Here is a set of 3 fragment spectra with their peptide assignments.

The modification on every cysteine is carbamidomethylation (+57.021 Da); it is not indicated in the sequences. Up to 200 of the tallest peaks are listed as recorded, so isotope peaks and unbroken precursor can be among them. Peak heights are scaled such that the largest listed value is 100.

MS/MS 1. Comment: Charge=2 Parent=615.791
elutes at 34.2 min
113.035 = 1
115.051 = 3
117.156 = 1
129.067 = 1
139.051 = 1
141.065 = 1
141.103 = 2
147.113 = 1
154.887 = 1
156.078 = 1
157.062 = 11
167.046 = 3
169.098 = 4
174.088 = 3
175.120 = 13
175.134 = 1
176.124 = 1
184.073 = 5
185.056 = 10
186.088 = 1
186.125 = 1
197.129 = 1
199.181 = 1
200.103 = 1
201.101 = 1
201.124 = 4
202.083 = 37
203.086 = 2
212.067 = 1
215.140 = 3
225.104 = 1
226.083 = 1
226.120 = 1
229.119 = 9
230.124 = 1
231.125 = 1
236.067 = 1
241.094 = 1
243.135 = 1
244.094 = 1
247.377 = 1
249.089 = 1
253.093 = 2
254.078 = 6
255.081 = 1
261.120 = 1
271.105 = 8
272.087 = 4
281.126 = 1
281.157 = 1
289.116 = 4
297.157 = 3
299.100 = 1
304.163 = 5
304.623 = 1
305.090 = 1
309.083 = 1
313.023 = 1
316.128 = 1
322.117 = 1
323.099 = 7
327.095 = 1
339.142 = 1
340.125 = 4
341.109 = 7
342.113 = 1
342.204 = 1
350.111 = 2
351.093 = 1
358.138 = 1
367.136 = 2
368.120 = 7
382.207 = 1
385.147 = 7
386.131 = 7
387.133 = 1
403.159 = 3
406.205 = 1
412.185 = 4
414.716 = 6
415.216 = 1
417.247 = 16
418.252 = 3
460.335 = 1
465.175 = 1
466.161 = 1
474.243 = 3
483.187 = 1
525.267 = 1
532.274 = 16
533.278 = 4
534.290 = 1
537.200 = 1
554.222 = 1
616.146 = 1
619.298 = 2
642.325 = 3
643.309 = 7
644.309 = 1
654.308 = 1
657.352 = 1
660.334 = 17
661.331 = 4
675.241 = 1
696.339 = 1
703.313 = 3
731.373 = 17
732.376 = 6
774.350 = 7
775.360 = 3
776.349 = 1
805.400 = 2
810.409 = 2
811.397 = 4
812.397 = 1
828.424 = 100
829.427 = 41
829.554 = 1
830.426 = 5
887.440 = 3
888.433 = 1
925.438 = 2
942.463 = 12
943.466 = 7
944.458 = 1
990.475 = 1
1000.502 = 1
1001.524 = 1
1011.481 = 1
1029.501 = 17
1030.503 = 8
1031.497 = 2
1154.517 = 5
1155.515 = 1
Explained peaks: {"175.12": "y(1)", "304.16": "y(2)", "417.25": "y(3)", "532.27": "y(4)", "660.33": "y(5)", "731.37": "y(6)", "828.42": "y(7)", "414.72": "y(7)^2+", "942.46": "y(8)", "1029.50": "y(9)", "202.08": "b(2)", "289.12": "b(3)", "403.16": "b(4)", "642.33": "y(5)-H2O", "643.31": "y(5)-NH3", "810.41": "y(7)-H2O", "811.40": "y(7)-NH3", "406.21": "y(7)-NH3^2+", "925.44": "y(8)-NH3", "1011.48": "y(9)-H2O", "184.07": "b(2)-H2O", "185.06": "b(2)-NH3", "271.11": "b(3)-H2O", "272.09": "b(3)-NH3", "385.15": "b(4)-H2O", "386.13": "b(4)-NH3", "483.19": "b(5)-NH3", "554.22": "b(6)-NH3", "174.09": "a(2)", "261.12": "a(3)", "141.10": "internal-PA-CO", "169.10": "internal-PA", "200.10": "internal-AQ", "201.12": "internal-DL-CO", "215.14": "internal-LE-CO", "229.12": "internal-DL", "243.14": "internal-LE", "244.09": "internal-QD", "297.16": "internal-PAQ", "316.13": "internal-NSN", "412.19": "internal-PAQD", "525.27": "internal-PAQDL", "654.31": "internal-PAQDLE", "176.12": "y(1) M+1", "203.09": "b(2) M+1", "230.12": "internal-DL M+1", "387.13": "b(4)-NH3 M+1", "415.22": "y(7)^2+ M+1", "418.25": "y(3) M+1", "533.28": "y(4) M+1", "644.31": "y(5)-NH3 M+1", "732.38": "y(6) M+1", "812.40": "y(7)-NH3 M+1", "829.43": "y(7) M+1", "830.43": "y(7) M+2", "943.47": "y(8) M+1", "1030.50": "y(9) M+1", "1031.50": "y(9) M+2"}
Proposed peptide: SNSNPAQDLER (99%)
Molecular formula: C48H79N17O21
Organism: Homo sapiens
Order not fixed by the main ion series: S1-N2

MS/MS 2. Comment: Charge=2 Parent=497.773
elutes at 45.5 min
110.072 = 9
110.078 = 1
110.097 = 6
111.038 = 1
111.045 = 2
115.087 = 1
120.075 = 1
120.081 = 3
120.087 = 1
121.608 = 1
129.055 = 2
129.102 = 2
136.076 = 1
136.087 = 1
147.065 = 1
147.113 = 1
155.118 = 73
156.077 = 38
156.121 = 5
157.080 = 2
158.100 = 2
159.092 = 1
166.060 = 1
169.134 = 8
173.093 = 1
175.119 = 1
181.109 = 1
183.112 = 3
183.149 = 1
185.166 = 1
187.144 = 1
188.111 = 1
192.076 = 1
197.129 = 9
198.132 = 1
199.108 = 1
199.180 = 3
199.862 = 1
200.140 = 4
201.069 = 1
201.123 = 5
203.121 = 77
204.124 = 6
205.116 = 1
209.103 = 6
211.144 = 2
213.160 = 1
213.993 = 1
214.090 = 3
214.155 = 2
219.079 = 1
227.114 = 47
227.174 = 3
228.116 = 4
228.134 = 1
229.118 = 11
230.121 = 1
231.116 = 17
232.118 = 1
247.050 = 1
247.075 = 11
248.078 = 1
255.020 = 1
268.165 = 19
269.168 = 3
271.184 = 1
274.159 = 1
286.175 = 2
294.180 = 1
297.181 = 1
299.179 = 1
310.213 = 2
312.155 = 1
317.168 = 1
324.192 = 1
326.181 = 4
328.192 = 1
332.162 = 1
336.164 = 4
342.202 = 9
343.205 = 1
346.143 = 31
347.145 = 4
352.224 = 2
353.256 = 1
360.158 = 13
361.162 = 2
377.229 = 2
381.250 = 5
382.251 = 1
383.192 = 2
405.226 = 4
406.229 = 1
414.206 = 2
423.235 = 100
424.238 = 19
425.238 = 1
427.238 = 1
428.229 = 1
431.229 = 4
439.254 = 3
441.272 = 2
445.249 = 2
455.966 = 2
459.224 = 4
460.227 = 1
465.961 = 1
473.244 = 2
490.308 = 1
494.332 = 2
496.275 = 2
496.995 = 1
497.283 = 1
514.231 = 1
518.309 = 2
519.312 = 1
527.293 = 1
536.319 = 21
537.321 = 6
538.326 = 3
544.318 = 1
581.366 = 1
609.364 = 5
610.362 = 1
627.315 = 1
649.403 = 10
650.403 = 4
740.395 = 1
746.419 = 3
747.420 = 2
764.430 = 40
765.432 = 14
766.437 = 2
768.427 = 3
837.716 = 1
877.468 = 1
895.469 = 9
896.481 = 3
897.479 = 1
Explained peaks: {"156.08": "y(1)", "227.11": "y(2)", "326.18": "y(3)", "423.24": "y(4)", "536.32": "y(5)", "649.40": "y(6)", "764.43": "y(7)", "895.47": "y(8)", "231.12": "b(2)", "346.14": "b(3)", "459.22": "b(4)", "768.43": "b(7)", "209.10": "y(2)-H2O", "405.23": "y(4)-H2O", "746.42": "y(7)-H2O", "203.12": "a(2)", "431.23": "a(4)", "169.13": "internal-PV-CO", "183.15": "internal-LP-CO", "197.13": "internal-PV", "199.18": "internal-LL-CO", "201.12": "internal-DL-CO", "211.14": "internal-LP", "219.08": "internal-MD-CO", "227.17": "internal-LL", "229.12": "internal-DL", "247.08": "internal-MD", "268.17": "internal-PVA", "310.21": "internal-LPV", "342.20": "internal-DLL", "360.16": "internal-MDL", "381.25": "internal-LPVA", "439.25": "internal-DLLP", "473.24": "internal-MDLL", "110.07": "imm. H", "157.08": "y(1) M+1", "198.13": "internal-PV M+1", "204.12": "a(2) M+1", "228.12": "y(2) M+1", "230.12": "internal-DL M+1", "232.12": "b(2) M+1", "248.08": "internal-MD M+1", "269.17": "internal-PVA M+1", "343.21": "internal-DLL M+1", "347.15": "b(3) M+1", "361.16": "internal-MDL M+1", "382.25": "internal-LPVA M+1", "406.23": "y(4)-H2O M+1", "424.24": "y(4) M+1", "425.24": "y(4) M+2", "460.23": "b(4) M+1", "537.32": "y(5) M+1", "538.33": "y(5) M+2", "650.40": "y(6) M+1", "747.42": "y(7)-H2O M+1", "765.43": "y(7) M+1", "766.44": "y(7) M+2"}
Proposed peptide: VMDLLPVAH (99%)
Molecular formula: C45H75N11O12S
Organism: Homo sapiens
Order not fixed by the main ion series: none

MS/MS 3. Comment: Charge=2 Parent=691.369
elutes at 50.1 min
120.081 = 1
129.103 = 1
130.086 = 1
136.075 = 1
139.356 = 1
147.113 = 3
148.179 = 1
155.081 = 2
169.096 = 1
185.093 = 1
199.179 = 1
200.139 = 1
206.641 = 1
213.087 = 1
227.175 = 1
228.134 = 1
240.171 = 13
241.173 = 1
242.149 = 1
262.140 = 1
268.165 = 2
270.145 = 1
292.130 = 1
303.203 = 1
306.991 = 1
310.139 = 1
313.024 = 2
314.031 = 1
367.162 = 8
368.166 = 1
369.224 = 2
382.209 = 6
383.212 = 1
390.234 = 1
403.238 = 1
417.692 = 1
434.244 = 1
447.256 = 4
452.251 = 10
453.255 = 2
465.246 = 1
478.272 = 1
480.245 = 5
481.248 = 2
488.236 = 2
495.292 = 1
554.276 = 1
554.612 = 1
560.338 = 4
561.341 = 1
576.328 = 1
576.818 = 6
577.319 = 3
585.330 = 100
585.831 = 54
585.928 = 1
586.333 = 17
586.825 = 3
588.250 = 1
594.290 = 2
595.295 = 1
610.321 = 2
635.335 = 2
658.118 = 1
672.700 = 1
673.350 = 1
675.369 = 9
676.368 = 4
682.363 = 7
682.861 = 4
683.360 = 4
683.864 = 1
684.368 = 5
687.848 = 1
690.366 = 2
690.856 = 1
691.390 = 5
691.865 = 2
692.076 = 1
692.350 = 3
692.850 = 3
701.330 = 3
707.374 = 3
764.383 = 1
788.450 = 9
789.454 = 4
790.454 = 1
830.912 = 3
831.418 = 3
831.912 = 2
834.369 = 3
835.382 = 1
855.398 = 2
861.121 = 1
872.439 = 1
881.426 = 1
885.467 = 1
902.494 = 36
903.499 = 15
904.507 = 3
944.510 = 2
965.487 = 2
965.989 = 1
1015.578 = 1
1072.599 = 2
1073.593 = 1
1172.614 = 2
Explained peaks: {"147.11": "y(1)", "303.20": "y(3)", "390.23": "y(4)", "447.26": "y(5)", "560.34": "y(6)", "675.37": "y(7)", "788.45": "y(8)", "902.49": "y(9)", "1015.58": "y(10)", "1072.60": "y(11)", "585.33": "y(12)^2+", "213.09": "b(2)", "310.14": "b(3)", "367.16": "b(4)", "480.25": "b(5)", "594.29": "b(6)", "707.37": "b(7)", "129.10": "y(1)-H2O", "130.09": "y(1)-NH3", "885.47": "y(9)-NH3", "576.33": "y(12)-H2O^2+", "576.82": "y(12)-NH3^2+", "292.13": "b(3)-H2O", "185.09": "a(2)", "452.25": "a(5)", "682.36": "prec-H2O^2+", "155.08": "internal-PG", "200.14": "internal-IN-CO", "228.13": "internal-IN", "268.17": "internal-PGI", "382.21": "internal-PGIN", "495.29": "internal-PGINL", "610.32": "internal-PGINLD", "368.17": "b(4) M+1", "383.21": "internal-PGIN M+1", "453.26": "a(5) M+1", "481.25": "b(5) M+1", "561.34": "y(6) M+1", "577.32": "y(12)-NH3^2+ M+1", "585.83": "y(12)^2+ M+1", "586.33": "y(12)^2+ M+2", "595.30": "b(6) M+1", "676.37": "y(7) M+1", "682.86": "prec-H2O^2+ M+1", "683.36": "prec-H2O^2+ M+2", "683.86": "prec-H2O^2+ M+3", "789.45": "y(8) M+1", "790.45": "y(8) M+2", "903.50": "y(9) M+1", "904.51": "y(9) M+2", "1073.59": "y(11) M+1"}
Proposed peptide: [-17.0265]-QTPGINLDLGSGVK (99%)
Molecular formula: C60H100N16O21
Organism: Homo sapiens
Order not fixed by the main ion series: Q1-T2, G12-V13

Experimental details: Organism(s): Homo sapiens. Ion dissociation was performed by HCD.